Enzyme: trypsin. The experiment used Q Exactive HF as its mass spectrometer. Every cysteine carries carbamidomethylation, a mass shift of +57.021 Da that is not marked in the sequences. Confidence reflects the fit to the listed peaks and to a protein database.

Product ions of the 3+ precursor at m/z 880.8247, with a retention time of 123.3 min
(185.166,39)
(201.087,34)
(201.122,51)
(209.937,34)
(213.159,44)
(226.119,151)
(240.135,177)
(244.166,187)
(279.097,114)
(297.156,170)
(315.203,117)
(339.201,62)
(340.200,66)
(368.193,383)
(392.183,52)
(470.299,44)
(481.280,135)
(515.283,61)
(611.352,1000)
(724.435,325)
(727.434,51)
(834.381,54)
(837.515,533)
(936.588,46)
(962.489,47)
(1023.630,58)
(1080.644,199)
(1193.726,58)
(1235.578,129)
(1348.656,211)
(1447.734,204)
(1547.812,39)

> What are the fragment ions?
244.166 (y2), 315.203 (y3), 611.352 (y7), 724.435 (y8), 837.515 (y9), 936.588 (y10), 1023.630 (y11), 1080.644 (y12), 1193.726 (y13), 279.097 (b2), 392.183 (b3), 834.381 (b7), 962.489 (b8), 1235.578 (b11), 1348.656 (b12), 1447.734 (b13), 185.166 (internal LV-CO), 201.087 (internal AE), 213.159 (internal LV), 226.119 (internal PGA), 240.135 (internal AAP), 297.156 (internal PGAA), 339.201 (internal IPGA), 368.193 (internal PGAAA)

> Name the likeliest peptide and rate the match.
YDIAEELKSADLVIGSVLIPGAAAPK [99%]

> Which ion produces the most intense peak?
The ion y7 accounts for m/z 611.352: the last 7 residues (PGAAAPK), charge 1+.